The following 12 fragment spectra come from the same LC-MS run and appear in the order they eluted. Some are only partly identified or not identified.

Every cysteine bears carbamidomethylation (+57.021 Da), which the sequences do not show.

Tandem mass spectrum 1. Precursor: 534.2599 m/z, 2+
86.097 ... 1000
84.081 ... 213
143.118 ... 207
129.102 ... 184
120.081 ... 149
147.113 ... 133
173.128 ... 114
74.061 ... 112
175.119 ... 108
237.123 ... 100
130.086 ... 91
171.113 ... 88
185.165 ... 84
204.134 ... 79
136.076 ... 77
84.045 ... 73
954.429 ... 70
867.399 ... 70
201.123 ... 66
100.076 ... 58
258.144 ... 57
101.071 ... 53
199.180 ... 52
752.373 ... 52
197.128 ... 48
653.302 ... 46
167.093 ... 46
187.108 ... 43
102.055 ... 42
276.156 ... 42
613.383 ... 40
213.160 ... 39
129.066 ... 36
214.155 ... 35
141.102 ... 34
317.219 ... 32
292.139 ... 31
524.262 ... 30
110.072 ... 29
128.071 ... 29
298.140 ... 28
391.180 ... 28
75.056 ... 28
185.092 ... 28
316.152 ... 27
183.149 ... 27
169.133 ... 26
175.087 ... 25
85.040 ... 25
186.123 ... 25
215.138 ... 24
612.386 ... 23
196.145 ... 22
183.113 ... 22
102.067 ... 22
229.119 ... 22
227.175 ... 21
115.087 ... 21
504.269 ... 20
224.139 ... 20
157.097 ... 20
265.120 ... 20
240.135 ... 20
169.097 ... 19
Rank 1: LSDVEW[Oxidation]FR
Probability: 0.75
Fragment annotation:
mz,ion
84.045,imm. E-H2O
86.097,imm. L/I
102.055,imm. E
120.081,imm. F
173.128,a2
175.119,y1
183.113,b2-H2O
201.123,b2
298.140,b3-H2O
316.152,b3
524.262,y3
653.302,y4
752.373,y5
867.399,y6
954.429,y7

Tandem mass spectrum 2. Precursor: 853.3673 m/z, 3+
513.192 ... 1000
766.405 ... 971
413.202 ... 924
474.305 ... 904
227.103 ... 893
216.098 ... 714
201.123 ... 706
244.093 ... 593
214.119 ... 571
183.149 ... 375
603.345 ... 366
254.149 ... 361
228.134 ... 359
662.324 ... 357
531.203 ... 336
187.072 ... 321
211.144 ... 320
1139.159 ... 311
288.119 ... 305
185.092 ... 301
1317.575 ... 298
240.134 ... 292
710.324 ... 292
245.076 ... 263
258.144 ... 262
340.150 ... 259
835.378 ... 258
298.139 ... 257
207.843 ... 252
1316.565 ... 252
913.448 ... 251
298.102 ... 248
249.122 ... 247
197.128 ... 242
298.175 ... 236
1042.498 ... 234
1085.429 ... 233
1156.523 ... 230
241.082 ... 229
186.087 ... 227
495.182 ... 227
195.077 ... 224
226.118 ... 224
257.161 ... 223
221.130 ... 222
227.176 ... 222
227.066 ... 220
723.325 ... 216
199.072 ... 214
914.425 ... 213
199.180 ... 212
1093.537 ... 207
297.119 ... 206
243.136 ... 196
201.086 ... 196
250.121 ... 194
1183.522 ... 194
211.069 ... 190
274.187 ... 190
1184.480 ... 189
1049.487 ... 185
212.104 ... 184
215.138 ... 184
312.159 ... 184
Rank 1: EGENTPISDPEACDQM[Oxidation]YESLVR at M+2
Probability: 0.90
Formula: C104H162N28O43S2 | Share of listed intensity explained: 36% | From protein: Mitochondrial nucleoid factor 1 (LOC100230361, H0YU82) | Taxon: Taeniopygia guttata
Fragment annotation:
mz,ion
187.072,b2
257.161,y2-NH3
274.187,y2
288.119,a3
298.102,b3-H2O
298.139,internal PEA
298.175,internal PIS
413.202,internal PISD
474.305,y4
513.192,b5-H2O
531.203,b5
603.345,y5
723.325,b7-H2O
766.405,y6
913.448,y7
1156.523,y9
1316.565,y10
1317.575,y10 isotope

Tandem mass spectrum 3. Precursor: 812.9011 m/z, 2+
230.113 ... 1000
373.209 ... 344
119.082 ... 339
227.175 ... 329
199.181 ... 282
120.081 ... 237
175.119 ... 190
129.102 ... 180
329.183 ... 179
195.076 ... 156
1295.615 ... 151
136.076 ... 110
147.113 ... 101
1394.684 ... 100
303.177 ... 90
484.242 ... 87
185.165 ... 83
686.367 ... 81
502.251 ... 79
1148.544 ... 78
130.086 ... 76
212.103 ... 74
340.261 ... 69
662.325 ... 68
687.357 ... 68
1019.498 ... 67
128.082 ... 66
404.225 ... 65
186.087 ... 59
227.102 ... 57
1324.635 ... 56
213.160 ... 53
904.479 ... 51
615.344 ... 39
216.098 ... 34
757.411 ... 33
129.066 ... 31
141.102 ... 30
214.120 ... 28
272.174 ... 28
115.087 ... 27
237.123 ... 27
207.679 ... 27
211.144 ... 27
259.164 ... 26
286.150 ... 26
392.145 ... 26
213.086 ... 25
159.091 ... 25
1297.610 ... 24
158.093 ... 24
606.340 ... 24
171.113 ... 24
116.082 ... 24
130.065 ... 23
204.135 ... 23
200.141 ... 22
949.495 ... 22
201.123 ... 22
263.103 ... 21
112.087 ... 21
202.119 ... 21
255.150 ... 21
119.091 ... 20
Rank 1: TQVFEDFAALEPEK at M+1
Probability: 0.99
Formula: C74H110N16O25 | Share of listed intensity explained: 53%
Fragment annotation:
mz,ion
120.081,imm. F
129.102,y1-H2O
130.086,y1-NH3
147.113,y1
202.119,a2
212.103,b2-H2O
213.086,b2-NH3
227.102,internal EP
230.113,b2
263.103,internal DF
329.183,b3
373.209,y3
392.145,internal FED
484.242,y4-H2O
502.251,y4
686.367,y6
757.411,y7
904.479,y8
1019.498,y9
1148.544,y10
1295.615,y11
1394.684,y12

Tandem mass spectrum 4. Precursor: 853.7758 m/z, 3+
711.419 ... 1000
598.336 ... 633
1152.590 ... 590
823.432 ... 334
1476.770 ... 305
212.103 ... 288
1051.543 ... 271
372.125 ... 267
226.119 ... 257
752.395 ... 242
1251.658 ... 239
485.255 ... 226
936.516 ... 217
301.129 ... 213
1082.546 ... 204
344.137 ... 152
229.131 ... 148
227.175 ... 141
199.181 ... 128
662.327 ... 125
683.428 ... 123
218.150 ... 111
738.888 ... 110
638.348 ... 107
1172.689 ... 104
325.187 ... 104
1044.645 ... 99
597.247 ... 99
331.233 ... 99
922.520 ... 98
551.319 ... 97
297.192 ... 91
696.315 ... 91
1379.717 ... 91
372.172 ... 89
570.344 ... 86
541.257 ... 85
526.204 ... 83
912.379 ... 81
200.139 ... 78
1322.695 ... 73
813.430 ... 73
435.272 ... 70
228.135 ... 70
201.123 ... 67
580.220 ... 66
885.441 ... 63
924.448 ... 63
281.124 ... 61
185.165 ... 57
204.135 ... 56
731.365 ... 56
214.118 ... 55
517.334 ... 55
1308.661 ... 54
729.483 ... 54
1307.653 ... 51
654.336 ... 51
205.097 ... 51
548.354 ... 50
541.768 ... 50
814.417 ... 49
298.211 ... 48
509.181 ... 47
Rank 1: YHALLIPNCPGAVTDLANSGYLAK at M+1
Probability: 0.99
Formula: C115H180N30O34S | Share of listed intensity explained: 77% | From protein: Glutamine amidotransferase-like class 1 domain-containing protein 1 (GATD1, H0ZBT8) | Taxon: Taeniopygia guttata
Fragment annotation:
mz,ion
199.181,internal LL-CO
200.139,y2-H2O
201.123,y2-NH3
212.103,internal PN
218.150,y2
226.119,internal PGA
227.175,internal LL
228.135,internal GAV
298.211,internal ALL
301.129,b2
325.187,internal IPN
331.233,y3
435.272,internal HALL
485.255,b4
526.204,internal PNCPG
551.319,y5
570.344,a5
597.247,internal PNCPGA
598.336,b5
638.348,y6
654.336,b12^2+
683.428,a6
711.419,b6
738.888,y15^2+
752.395,y7
823.432,y8
922.520,b8
924.448,y18^2+
936.516,y9
1051.543,y10
1082.546,b9
1152.590,y11
1251.658,y12
1307.653,b12
1308.661,b12 isotope
1322.695,y13
1379.717,y14
1476.770,y15

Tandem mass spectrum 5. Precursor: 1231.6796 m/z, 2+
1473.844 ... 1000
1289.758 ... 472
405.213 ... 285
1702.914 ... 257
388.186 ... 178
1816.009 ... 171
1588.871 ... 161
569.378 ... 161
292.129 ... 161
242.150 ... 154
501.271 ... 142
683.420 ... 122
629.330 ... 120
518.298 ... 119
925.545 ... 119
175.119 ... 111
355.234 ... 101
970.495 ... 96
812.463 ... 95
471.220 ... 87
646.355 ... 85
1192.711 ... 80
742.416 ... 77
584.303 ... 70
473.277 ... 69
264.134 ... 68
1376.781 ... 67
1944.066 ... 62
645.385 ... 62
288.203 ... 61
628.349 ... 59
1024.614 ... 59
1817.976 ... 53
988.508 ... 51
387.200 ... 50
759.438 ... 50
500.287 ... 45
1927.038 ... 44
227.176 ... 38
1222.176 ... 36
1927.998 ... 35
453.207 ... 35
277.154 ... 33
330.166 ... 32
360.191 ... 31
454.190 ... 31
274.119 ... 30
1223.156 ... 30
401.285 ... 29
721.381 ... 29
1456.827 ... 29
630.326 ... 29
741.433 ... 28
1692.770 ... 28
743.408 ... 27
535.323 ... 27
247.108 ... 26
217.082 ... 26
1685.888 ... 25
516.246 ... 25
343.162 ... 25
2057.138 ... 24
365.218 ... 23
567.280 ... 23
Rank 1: QYLLQLNDPSPPAVIENPALIR at M+1
Probability: 0.99
Formula: C112H181N29O33 | Share of listed intensity explained: 90%
Fragment annotation:
mz,ion
175.119,y1
227.176,internal LL
242.150,internal LQ
264.134,a2
274.119,b2-H2O
277.154,internal YL
288.203,y2
292.129,b2
343.162,internal LND
355.234,internal LLQ
365.218,internal PPAV
387.200,b3-H2O
388.186,b3-NH3
401.285,y3
405.213,b3
471.220,internal QLND
500.287,b4-H2O
501.271,b4-NH3
518.298,b4
569.378,y5
628.349,b5-H2O
629.330,b5-NH3
645.385,y12^2+
646.355,b5
683.420,y6
741.433,b6-H2O
742.416,b6-NH3
759.438,b6
812.463,y7
925.545,y8
970.495,b8-H2O
988.508,b8
1024.614,y9
1192.711,y11
1222.176,prec-H2O^2+
1289.758,y12
1376.781,y13
1456.827,y14-NH3
1473.844,y14
1588.871,y15
1685.888,y16-NH3
1702.914,y16
1816.009,y17
1927.038,y18-NH3
1944.066,y18
2057.138,y19

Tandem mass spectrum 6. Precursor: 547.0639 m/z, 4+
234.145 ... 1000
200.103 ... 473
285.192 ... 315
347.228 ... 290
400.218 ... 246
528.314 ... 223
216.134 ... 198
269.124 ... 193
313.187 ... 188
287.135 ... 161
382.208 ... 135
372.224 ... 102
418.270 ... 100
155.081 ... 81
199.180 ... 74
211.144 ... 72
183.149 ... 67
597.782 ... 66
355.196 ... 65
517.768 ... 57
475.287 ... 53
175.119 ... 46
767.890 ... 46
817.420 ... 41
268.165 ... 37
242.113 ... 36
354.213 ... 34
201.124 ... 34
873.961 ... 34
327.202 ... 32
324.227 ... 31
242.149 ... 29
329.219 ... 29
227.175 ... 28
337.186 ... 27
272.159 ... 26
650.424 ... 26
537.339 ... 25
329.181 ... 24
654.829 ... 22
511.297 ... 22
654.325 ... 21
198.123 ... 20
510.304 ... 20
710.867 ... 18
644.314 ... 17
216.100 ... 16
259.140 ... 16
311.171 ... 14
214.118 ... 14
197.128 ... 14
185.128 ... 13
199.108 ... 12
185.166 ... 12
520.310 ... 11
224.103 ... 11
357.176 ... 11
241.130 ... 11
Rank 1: LLPLIVNLICPHRPWADR at M+2
Probability: 0.90
Formula: C101H163N29O23S | Share of listed intensity explained: 10% | From protein: Importin-5 (IPO5, A0A674GMR7) | Taxon: Taeniopygia guttata
Fragment annotation:
mz,ion
175.119,y1
199.180,a2
227.175,b2
324.227,b3
517.768,y8^2+
597.782,y9^2+
644.314,y5
654.325,y10^2+
654.829,y10^2+ isotope
710.867,y11^2+
767.890,y12^2+
817.420,y13^2+
873.961,y14^2+

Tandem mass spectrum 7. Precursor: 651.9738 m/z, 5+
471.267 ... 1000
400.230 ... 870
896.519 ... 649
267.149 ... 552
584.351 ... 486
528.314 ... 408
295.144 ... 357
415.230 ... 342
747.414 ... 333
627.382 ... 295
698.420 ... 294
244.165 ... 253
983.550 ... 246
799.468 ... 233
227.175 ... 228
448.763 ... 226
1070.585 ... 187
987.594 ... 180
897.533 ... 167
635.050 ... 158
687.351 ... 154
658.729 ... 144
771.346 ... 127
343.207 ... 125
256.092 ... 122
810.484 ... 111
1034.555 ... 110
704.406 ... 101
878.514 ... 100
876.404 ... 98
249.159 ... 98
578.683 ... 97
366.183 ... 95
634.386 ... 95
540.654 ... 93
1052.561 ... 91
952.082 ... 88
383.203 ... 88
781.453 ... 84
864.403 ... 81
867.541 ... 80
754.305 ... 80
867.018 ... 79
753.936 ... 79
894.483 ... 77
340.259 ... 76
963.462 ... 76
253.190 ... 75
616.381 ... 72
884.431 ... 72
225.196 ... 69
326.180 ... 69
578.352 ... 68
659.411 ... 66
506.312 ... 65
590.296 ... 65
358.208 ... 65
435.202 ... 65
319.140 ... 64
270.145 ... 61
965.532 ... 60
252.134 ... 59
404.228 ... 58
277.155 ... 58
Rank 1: ALAHLGNLLRPGGHVLLLGALGESFYLAGPAR at M+2
Probability: 0.90
Formula: C150H241N43O38 | Share of listed intensity explained: 41% | From protein: Phenylethanolamine N-methyltransferase (PNMT, H0YVI1) | Taxon: Taeniopygia guttata
Fragment annotation:
mz,ion
326.180,y3-NH3
340.259,internal LLL
343.207,y3
383.203,y4-NH3
400.230,y4
471.267,y5
506.312,b5
540.654,b16^3+
578.352,b17^3+
578.683,b17^3+ isotope
584.351,y6
635.050,b19^3+
658.729,b20^3+
704.406,b14^2+
747.414,y7
753.936,b15^2+
810.484,b16^2+
867.018,b17^2+
894.483,y8
952.082,b19^2+
983.550,y19-H2O^2+
987.594,b20^2+

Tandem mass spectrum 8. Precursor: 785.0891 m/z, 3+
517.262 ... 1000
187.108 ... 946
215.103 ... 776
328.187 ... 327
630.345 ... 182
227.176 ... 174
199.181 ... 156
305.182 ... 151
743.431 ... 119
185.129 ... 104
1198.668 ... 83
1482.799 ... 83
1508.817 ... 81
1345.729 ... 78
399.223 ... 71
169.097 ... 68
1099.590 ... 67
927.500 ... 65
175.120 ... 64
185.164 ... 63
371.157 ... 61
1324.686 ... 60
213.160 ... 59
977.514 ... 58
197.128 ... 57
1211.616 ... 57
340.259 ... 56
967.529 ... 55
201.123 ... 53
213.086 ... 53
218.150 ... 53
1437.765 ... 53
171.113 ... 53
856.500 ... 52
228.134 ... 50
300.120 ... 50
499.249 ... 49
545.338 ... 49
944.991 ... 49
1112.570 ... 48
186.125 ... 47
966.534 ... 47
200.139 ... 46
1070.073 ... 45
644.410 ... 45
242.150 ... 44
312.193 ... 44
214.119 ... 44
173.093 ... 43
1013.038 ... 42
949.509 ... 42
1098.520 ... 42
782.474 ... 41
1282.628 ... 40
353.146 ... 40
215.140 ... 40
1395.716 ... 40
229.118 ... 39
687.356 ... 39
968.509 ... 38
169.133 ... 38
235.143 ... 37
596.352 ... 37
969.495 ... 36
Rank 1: DVLATN[Deamidated]GVVHFVNELLIPDSAK at M+1
Probability: 0.90
Formula: C106H170N26O34 | Share of listed intensity explained: 76% | From protein: Transforming growth factor-beta-induced protein ig-h3 (TGFBI, A0A674GMF2) | Taxon: Taeniopygia guttata
Fragment annotation:
mz,ion
173.093,internal AT
185.129,internal LA
185.164,internal VL-CO
186.125,internal VN-CO
187.108,a2
199.181,internal LL-CO
200.139,y2-H2O
201.123,y2-NH3
213.086,internal PD
213.160,internal VL
214.119,internal VN
215.103,b2
218.150,y2
227.176,internal LL
300.120,internal PDS
305.182,y3
328.187,b3
340.259,internal LLI
371.157,internal PDSA
399.223,b4
499.249,y5-H2O
517.262,y5
630.345,y6
743.431,y7
968.509,y18-H2O^2+
977.514,y18^2+
1013.038,y19^2+
1099.590,y10
1198.668,y11
1345.729,y12
1482.799,y13

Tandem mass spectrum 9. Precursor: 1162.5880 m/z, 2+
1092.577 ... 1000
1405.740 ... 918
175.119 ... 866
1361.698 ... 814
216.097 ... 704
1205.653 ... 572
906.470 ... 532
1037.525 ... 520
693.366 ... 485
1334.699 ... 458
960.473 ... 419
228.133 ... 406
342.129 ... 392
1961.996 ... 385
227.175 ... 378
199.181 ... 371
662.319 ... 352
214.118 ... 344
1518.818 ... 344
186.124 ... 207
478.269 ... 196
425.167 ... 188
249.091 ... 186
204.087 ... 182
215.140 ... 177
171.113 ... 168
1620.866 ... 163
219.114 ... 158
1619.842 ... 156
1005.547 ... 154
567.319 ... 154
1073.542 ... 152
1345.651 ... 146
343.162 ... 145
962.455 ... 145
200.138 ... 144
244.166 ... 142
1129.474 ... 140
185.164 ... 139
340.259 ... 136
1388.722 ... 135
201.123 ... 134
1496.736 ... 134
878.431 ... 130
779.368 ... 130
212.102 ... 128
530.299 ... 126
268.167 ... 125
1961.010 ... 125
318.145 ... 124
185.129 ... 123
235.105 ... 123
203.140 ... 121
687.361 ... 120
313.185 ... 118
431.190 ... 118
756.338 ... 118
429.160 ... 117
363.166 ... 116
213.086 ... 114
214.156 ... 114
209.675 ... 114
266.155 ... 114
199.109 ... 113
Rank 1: TNFPDETIAELSVNVYNQLR at M+1
Probability: 0.99
Formula: C102H159N27O35 | Share of listed intensity explained: 43% | From protein: Serpin family I member 1 (SERPINI1, H0ZLE4) | Taxon: Taeniopygia guttata
Fragment annotation:
mz,ion
175.119,y1
216.097,b2
313.185,internal VNV
342.129,internal PDE
363.166,b3
530.299,y4
693.366,y5
906.470,y7
1005.547,y8
1092.577,y9
1205.653,y10
1334.699,y11
1388.722,y12-NH3
1405.740,y12
1518.818,y13
1961.010,y17

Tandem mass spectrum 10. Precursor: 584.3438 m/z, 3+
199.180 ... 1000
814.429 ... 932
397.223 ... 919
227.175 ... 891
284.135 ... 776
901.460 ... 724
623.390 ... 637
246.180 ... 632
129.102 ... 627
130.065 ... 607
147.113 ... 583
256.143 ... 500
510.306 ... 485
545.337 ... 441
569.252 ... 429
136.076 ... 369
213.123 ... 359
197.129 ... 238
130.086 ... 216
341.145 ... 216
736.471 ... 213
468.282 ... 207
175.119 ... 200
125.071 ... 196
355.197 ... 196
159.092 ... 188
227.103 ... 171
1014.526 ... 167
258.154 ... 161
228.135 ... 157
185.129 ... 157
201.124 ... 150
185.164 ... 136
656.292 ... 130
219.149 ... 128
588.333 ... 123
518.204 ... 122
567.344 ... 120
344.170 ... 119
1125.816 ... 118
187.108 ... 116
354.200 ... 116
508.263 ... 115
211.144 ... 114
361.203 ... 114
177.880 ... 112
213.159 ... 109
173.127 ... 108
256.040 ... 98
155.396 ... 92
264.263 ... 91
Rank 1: ILIPWLLSPENLDVK at M+1
Probability: 0.99
Formula: C84H136N18O22 | Share of listed intensity explained: 56% | From protein: Atlastin-1 (ATL1, H0ZSF5) | Taxon: Taeniopygia guttata
Fragment annotation:
mz,ion
129.102,y1-H2O
130.086,y1-NH3
147.113,y1
159.092,imm. W
199.180,a2
227.175,b2
246.180,y2
341.145,internal PEN
361.203,y3
397.223,internal IPW
510.306,internal LIPW
569.252,internal PENLD
588.333,y5
623.390,b5
736.471,b6
814.429,y7
901.460,y8

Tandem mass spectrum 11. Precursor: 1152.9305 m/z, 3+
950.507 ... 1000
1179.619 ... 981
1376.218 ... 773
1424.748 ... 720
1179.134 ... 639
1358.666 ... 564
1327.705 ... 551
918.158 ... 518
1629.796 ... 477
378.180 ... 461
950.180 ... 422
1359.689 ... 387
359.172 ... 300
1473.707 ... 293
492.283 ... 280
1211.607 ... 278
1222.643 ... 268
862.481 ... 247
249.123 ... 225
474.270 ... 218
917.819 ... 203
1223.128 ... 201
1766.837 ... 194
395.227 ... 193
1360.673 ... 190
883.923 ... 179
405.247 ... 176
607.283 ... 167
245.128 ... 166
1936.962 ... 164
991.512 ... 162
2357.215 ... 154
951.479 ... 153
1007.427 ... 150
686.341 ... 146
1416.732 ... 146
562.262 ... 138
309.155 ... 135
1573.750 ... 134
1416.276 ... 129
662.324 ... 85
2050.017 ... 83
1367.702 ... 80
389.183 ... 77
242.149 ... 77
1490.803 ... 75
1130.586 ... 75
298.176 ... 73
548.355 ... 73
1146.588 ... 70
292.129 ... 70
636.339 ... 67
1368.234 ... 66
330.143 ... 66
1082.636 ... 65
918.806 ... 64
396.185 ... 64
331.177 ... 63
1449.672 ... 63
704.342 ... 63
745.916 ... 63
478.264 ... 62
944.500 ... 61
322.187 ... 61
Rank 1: FTFPNPPPLSPPILGLHGVDFGYEGQELLFR at M+2
Probability: 0.98
Formula: C166H240N38O43 | Share of listed intensity explained: 59%
Fragment annotation:
mz,ion
245.128,internal FP
249.123,b2
298.176,internal PLS
309.155,internal PNP
322.187,y2
359.172,internal FPN
378.180,b3-H2O
395.227,internal PPLS
396.185,b3
405.247,internal PPPL
492.283,internal PPPLS
548.355,y4
607.283,b5
686.341,b6-H2O
704.342,b6
862.481,y7
883.923,y15^2+
991.512,y8
1130.586,y20^2+
1146.588,prec-NH3^3+
1179.134,y21^2+
1211.607,y10
1222.643,y22^2+
1327.705,y24^2+
1358.666,y11
1367.702,y25-NH3^2+
1376.218,y25^2+
1424.748,y26^2+
1473.707,y12
1629.796,y14
1766.837,y15
1936.962,y17
2050.017,y18
2357.215,y21

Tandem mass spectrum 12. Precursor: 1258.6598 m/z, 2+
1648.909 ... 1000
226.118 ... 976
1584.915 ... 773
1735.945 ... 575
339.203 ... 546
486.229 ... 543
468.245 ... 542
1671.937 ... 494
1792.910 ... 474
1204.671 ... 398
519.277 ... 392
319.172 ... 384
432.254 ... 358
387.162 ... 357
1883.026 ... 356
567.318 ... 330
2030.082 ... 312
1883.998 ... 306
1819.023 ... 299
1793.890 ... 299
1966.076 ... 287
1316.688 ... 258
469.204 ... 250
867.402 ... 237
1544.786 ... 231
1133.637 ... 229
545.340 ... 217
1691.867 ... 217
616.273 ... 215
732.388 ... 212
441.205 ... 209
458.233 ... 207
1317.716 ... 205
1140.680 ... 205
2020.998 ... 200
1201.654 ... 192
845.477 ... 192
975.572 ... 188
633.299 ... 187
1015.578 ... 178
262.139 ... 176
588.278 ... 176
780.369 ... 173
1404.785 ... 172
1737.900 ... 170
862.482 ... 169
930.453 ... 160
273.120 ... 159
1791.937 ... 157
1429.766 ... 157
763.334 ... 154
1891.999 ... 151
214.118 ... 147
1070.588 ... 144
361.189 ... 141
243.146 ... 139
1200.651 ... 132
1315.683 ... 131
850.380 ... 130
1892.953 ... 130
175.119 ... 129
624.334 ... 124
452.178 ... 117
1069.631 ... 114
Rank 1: SGQNVFFSPFSIASALAM[Oxidation]VLLGSR at M+1
Probability: 0.99
Formula: C114H179N29O33S | Share of listed intensity explained: 54% | From protein: Leukocyte elastase inhibitor (LOC100228737, H0YV43) | Taxon: Taeniopygia guttata
Fragment annotation:
mz,ion
175.119,y1
273.120,b3
319.172,y3
361.189,internal NVF
387.162,b4
432.254,y4
458.233,a5
469.204,b5-NH3
486.229,b5
545.340,y5
616.273,b6-NH3
633.299,b6
763.334,b7-NH3
780.369,b7
850.380,b8-NH3
862.482,y8
867.402,b8
975.572,y9
1069.631,y11-CH4SO
1133.637,y11
1140.680,y12-CH4SO
1204.671,y12
1404.785,y14
1584.915,y16-CH4SO
1648.909,y16
1671.937,y17-CH4SO
1735.945,y17
1819.023,y18-CH4SO
1883.026,y18
1966.076,y19-CH4SO
2030.082,y19

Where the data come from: The biological source of the sample is Taeniopygia guttata. The sample: run type: fraction series; extract: RIPA buffer protein extract, SDS-PAGE in-gel tryptic digest. The proteins had been digested by trypsin. The instrument in this experiment was Q Exactive; ions were fragmented by HCD.